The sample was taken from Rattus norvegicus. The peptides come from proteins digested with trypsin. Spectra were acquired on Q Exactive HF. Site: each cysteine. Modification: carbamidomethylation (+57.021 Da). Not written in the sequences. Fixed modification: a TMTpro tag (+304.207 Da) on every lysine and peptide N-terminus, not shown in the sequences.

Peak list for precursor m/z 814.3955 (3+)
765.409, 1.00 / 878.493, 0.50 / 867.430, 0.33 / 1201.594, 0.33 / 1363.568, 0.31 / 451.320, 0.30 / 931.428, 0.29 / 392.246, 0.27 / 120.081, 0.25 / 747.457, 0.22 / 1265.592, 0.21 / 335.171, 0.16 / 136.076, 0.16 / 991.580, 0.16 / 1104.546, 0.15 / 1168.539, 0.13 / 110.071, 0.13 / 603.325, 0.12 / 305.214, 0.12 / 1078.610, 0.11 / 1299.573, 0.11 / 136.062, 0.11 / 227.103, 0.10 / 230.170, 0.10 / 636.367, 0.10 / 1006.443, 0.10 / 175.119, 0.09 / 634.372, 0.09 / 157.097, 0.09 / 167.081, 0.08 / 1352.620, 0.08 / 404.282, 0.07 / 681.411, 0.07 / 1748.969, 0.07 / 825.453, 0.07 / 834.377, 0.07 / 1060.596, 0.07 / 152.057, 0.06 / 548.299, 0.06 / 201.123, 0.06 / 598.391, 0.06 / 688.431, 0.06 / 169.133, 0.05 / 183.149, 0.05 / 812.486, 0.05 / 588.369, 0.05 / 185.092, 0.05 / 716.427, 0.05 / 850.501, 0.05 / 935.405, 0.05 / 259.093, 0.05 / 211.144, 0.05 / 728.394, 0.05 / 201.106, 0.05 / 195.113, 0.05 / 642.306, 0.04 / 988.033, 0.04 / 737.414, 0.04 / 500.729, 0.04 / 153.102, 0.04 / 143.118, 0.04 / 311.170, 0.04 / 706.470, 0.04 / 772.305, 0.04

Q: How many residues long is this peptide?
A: 19 residues in total.

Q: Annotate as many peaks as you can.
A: y1 = 175.12, y7 = 834.38, y8 = 931.43, y12 = 1363.57, b1 = 392.25, b3 = 636.37, b4 = 765.41, b5 = 878.49, b6 = 991.58, b7 = 1078.61, y8-CH4SO = 867.43, y9-H3PO4++ = 500.73, y11-H3PO4 = 1168.54, y12-H3PO4 = 1265.59, y12-CH4SO = 1299.57, y13-H3PO4 = 1352.62, b7-H2O = 1060.60, a4 = 737.41, a5 = 850.50, int. SP-CO = 157.10, int. SP-H2O = 167.08, int. SP = 185.09, int. PP = 195.11, int. IS = 201.12, int. PE = 227.10, imm F = 120.08, cleaved tag = 305.21

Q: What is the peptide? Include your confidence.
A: SPFEIISPPAS(ph)PPEM(ox)TGQR
Estimated confidence: 0.99
Probable co-eluting peptide: SEIIPMFSNLASDEQDSVR, 3+, precursor 814.74. Ions: b3 = 634.37, b4 = 747.46, y8 = 935.41, y9 = 1006.44